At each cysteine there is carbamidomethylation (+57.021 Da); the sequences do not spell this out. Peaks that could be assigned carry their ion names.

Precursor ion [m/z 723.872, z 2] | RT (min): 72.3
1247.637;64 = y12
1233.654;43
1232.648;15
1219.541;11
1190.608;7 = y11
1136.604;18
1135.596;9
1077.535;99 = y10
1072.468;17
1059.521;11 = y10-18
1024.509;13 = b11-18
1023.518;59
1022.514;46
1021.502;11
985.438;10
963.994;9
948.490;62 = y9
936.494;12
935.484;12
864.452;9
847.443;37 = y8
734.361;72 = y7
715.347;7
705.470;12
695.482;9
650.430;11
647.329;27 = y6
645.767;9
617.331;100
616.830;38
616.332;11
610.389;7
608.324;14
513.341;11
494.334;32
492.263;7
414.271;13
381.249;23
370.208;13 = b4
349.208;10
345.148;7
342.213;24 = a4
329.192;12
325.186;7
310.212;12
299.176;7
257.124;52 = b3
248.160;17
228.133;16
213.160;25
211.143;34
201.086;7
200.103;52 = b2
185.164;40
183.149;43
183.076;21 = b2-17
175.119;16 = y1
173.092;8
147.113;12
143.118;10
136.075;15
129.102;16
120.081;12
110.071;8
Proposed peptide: AQGIETLSGNAVMR, probability 0.98
Mods: none
Matched intensity: 39%
Cleavages seen: 8 of 13
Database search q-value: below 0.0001
Measured neutral mass: 1445.729 Da
Probably mixed in: GAVFSSNYEYPGR/2 at m/z 723.84, with b3 228.13, y3 329.19, y8 985.44, y9 1072.47, y10 1219.54

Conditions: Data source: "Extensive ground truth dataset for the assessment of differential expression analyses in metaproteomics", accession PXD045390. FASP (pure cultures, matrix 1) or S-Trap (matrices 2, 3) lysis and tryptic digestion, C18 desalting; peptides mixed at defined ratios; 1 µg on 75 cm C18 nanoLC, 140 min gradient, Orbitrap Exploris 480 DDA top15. Digestion protease: trypsin. Data were collected with HCD fragmentation on Orbitrap Exploris 480.